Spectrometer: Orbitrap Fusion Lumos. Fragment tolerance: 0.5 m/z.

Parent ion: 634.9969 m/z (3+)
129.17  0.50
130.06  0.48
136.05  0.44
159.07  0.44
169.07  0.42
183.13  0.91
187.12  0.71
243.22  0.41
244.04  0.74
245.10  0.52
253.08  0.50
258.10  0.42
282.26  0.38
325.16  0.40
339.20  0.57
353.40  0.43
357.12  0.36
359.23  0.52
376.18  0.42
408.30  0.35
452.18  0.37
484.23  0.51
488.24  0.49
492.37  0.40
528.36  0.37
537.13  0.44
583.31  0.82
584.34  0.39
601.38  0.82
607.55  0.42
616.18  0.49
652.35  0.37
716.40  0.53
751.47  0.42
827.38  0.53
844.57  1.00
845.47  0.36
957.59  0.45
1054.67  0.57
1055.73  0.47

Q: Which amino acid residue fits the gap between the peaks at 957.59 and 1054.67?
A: Gap of 97.08 observed, consistent with residue mass 97.05 for proline (P).

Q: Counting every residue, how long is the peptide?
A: It contains 17 residues.

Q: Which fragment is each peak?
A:
359.23  y3 +ALR
488.24  y4 +E
601.38  y5 +L
716.40  y6 +D
844.57  y7 +Q
957.59  y8 +I
1054.67  y9 +P
183.13  b2-H3PO4
484.23  b5-H3PO4
583.31  b6-H3PO4
751.47  b8-H3PO4
376.18  b8-H3PO4^2+
253.08  a2
584.34  b6-H3PO4 M+1
845.47  y7 M+1
1055.73  y9 M+1

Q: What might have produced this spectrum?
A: LS(ph)GIMVPAPIQDLEALR
Posterior probability: 99%

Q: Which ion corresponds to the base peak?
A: The ion observed at m/z 844.57 is y7. It represents the last 7 residues (QDLEALR), charge 1+.

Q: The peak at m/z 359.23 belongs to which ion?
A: The peak at m/z 359.23 is y3: the last 3 residues (ALR), charge 1+.